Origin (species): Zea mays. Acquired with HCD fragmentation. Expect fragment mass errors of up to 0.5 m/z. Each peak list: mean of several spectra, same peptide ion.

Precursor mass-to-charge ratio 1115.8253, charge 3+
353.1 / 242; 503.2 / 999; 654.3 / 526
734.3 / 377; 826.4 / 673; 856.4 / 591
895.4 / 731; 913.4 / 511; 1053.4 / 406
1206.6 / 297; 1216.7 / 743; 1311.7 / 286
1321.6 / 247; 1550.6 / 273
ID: APDLSQITSPETSGPGQEDN[+0.9840]DEEVDETGVEAK (55%); alternatively APDLSQITSPETSGPGQ[+0.9840]EDNDEEVDETGVEAK (5%)
These differ only in where the modification sits.
Peak assignments, assuming the first: 503.2 = y(5) | 826.4 = b(8) | 895.4 = b(9)-H2O or y(16)-H2O²⁺ | 913.4 = b(9) | 1053.4 = y(20)²⁺ | 1216.7 = y(23)²⁺ | 1550.6 = y(14)